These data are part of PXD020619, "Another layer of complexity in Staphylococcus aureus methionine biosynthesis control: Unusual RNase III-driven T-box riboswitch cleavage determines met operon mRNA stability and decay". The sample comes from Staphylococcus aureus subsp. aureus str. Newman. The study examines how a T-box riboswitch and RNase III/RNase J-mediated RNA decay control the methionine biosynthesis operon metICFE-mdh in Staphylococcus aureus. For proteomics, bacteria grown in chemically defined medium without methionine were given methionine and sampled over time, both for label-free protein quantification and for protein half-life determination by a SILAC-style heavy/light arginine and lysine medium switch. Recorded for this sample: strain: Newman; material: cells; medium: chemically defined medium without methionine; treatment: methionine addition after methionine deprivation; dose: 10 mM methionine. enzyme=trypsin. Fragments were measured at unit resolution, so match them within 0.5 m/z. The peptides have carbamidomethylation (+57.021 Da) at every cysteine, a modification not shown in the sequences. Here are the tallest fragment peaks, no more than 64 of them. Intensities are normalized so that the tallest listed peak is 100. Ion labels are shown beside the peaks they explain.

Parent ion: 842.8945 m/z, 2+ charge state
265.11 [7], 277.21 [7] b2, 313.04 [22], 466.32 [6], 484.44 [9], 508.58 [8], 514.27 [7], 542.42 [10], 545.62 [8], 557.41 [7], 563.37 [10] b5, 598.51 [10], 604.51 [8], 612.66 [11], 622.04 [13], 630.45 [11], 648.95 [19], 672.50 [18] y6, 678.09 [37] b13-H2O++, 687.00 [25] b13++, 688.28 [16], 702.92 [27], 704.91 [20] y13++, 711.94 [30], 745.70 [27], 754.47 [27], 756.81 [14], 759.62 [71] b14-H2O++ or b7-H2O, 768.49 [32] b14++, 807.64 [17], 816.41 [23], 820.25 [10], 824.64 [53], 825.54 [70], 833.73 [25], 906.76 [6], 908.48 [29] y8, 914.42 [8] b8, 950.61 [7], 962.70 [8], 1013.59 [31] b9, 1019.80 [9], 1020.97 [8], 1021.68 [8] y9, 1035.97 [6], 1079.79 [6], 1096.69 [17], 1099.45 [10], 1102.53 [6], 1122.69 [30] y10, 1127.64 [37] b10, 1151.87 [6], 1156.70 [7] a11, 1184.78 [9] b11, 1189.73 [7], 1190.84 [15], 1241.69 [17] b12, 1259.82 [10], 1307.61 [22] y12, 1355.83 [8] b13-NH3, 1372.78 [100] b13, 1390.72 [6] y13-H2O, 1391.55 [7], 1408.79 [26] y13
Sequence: YITGQTIHVNGGMYM
How sure: firm
Close rivals: -
Modified residues: none
Chemical formula: C74H113N19O22S2
Precursor mass error: -0.3 ppm
Explained intensity: 47%
Bond coverage: 12 of 14
Source protein: 3-oxoacyl-[acyl-carrier-protein] reductase FabG (fabG, P0A0H9)
Residues: 232-246
Species: Staphylococcus aureus
Order not shown by the fragments: Y1-I2, G4-Q5